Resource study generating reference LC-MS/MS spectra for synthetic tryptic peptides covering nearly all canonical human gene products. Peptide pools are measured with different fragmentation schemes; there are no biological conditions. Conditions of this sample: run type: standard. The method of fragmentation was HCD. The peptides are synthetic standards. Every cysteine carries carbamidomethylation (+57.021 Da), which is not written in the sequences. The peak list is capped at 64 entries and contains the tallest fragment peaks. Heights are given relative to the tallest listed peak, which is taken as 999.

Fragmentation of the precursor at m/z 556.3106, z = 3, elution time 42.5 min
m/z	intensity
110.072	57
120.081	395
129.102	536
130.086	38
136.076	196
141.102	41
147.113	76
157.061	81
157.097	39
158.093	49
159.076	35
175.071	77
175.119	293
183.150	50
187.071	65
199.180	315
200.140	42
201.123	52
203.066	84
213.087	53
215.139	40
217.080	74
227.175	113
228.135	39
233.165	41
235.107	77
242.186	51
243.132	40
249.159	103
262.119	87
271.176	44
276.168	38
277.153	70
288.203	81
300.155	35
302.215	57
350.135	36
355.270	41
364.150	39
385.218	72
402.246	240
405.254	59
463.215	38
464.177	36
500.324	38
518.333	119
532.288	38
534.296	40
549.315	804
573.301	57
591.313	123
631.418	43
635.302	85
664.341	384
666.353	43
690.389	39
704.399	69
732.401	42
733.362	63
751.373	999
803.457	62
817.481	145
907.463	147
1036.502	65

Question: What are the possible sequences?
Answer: LLKYIEGVSDFNLR (confident, 99%)

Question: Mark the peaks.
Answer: 751.373 is y6; 549.315 is y4; 129.102 is int GV-CO; 120.081 is F immonium; 664.341 is y5; 199.180 is a2; 175.119 is y1; 402.246 is y3; 136.076 is Y immonium; 907.463 is y8; 817.481 is b7; 518.333 is b4; 227.175 is b2; 249.159 is int YI-CO; 262.119 is int FN; 203.066 is int SD; 288.203 is y2; 175.071 is int SD-CO; 385.218 is y3-NH3; 277.153 is int YI; 1036.502 is y9; 187.071 is int EG; 733.362 is y6-H2O; 242.186 is int LK; 158.093 is y1-NH3; 271.176 is y2-NH3; 631.418 is b5; 200.140 is int NL-CO; 355.270 is b3; 215.139 is int IE-CO; 243.132 is int IE; 228.135 is int NL; 157.097 is int GV; 463.215 is int YIEG; 532.288 is y4-NH3; 500.324 is b4-H2O; 464.177 is int SDFN; 350.135 is int SDF; 159.076 is int EG-CO; 300.155 is int IEG